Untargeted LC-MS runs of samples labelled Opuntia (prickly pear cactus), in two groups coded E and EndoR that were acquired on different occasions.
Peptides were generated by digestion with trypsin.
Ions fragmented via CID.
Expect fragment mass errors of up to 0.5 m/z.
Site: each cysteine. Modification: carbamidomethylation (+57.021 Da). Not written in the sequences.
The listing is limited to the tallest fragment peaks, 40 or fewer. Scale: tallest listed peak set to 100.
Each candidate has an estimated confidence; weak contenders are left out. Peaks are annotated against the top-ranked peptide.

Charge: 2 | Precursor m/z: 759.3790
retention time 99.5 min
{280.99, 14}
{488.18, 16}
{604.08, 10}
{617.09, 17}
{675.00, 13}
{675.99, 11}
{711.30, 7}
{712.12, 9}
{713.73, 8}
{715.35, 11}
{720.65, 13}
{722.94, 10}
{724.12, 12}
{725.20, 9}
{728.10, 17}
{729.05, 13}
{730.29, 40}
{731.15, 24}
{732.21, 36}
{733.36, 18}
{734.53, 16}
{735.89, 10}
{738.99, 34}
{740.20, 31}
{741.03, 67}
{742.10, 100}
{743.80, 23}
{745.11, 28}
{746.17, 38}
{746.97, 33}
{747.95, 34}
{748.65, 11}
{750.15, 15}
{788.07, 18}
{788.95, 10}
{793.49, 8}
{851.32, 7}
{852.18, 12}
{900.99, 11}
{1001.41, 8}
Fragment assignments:
488.18	y4
604.08	b5
617.09	y5
675.00	b6
730.29	y6
731.15	y6 iso1
750.15	precursor-H2O^2
788.07	b7
788.95	b7 iso1
Sequence: [Acetyl]-MDEDAAIIESILR
Assignment confidence: fairly high, 90%
Could also be: none
Modifications: acetylation on the N-terminus; Chemical formula: C64H108N16O24S; Theoretical neutral mass: 1516.7443 Da; Share of listed intensity explained: 20%; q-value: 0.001; Stretches of unproven order: M1-A5, S10-R13